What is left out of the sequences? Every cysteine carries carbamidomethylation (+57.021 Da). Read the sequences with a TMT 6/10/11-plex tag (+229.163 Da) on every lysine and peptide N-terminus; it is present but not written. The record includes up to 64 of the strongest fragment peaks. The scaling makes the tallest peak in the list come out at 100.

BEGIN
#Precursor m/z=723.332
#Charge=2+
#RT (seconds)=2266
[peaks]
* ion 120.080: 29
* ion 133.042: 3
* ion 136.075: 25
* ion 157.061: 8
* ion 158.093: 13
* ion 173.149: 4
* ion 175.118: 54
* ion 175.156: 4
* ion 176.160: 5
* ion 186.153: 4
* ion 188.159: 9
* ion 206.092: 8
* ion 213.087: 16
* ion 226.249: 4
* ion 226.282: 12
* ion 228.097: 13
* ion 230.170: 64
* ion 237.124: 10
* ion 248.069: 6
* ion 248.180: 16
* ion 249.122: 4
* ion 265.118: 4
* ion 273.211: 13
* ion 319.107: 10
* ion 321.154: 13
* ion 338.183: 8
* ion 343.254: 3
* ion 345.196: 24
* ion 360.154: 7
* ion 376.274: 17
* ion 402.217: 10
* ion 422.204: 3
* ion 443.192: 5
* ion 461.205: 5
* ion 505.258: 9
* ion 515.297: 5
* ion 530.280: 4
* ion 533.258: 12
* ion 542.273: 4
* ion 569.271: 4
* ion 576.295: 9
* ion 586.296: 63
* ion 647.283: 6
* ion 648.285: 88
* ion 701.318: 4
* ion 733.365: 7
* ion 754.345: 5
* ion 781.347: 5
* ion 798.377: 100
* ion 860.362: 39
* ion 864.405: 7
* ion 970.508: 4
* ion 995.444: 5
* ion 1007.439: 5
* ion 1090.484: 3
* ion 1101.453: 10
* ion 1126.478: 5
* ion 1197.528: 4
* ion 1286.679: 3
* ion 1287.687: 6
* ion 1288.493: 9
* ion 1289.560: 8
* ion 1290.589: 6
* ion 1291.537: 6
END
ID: DGMDPDFTYR
Certainty: almost certain
Explained intensity: 70%
Bonds covered: 9 of 9
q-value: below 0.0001
Order taken from the database: none
Fragment annotation: {"y1": 175.12, "y2": 338.18, "y4": 586.30, "y5": 701.32, "y6": 798.38, "b1": 345.20, "b2": 402.22, "b3": 533.26, "b4": 648.29, "b6": 860.36, "b7": 1007.44, "y1-NH3": 158.09, "y2-NH3": 321.15, "y3-NH3": 422.20, "y4-NH3": 569.27, "y6-NH3": 781.35, "a3": 505.26, "int DP": 213.09, "int TY-CO": 237.12, "int FT": 249.12, "int TY": 265.12, "int PDF": 360.15, "int PDFT": 461.21, "imm F": 120.08, "imm Y": 136.08, "cleaved tag": 230.17}

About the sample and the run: Material from Homo sapiens was analysed. Sample details: strain: SaOS-2; material: osteosarcoma cells; tmt mix: MST4 overexpression and empty vector control, three replicates each. Protein cleavage by trypsin. Note that the data were acquired on Orbitrap Fusion with HCD fragmentation.